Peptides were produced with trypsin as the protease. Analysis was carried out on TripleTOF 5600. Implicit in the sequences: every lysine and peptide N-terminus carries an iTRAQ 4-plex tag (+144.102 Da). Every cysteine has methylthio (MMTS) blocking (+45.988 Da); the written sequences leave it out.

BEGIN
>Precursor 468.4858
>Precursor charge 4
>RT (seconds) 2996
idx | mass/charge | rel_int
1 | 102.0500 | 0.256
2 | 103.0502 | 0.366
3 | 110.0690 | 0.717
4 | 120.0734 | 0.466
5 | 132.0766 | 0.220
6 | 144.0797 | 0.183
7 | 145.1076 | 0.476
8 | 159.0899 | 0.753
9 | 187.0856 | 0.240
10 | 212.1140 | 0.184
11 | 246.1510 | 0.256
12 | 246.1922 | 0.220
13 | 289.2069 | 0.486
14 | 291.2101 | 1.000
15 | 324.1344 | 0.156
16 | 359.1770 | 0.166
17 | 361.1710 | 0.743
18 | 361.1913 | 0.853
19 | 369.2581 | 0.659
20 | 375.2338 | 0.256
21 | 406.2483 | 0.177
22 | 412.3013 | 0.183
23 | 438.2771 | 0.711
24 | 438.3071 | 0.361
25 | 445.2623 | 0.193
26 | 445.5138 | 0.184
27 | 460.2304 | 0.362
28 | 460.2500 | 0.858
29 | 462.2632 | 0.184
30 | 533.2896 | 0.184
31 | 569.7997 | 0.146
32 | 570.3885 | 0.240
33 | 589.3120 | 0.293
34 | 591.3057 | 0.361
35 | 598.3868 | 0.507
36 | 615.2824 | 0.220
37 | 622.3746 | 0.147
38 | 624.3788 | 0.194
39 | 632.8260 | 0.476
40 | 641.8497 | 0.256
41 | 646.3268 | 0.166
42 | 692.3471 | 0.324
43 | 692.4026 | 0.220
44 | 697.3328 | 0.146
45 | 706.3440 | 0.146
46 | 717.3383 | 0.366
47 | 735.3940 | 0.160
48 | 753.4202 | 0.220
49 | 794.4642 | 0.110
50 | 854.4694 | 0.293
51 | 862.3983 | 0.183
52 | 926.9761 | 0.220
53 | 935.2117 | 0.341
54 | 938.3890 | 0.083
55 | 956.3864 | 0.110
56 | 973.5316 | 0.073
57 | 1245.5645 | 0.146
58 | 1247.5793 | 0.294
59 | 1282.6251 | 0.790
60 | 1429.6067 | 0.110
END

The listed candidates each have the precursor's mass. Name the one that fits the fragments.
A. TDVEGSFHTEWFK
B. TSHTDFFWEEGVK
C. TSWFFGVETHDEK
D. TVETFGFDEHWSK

The answer is A, TDVEGSFHTEWFK. Count of matched b and y ions: 11 for A, 1 for B, 1 for C and 1 for D.

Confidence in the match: high
Labelled peaks: {"110.0690": "immonium H", "159.0899": "immonium W", "291.2101": "y1", "361.1913": "b2", "438.2771": "y2", "460.2500": "b3", "569.7997": "y7^2+", "589.3120": "b4", "615.2824": "b10-H2O^2+", "624.3788": "y3", "632.8260": "y9-H2O^2+", "646.3268": "b5", "697.3328": "y10-H2O^2+", "706.3440": "y10^2+", "717.3383": "b11^2+", "735.3940": "y4-H2O", "753.4202": "y4", "854.4694": "y5", "862.3983": "b7-H2O", "1247.5793": "b10", "1282.6251": "y9"}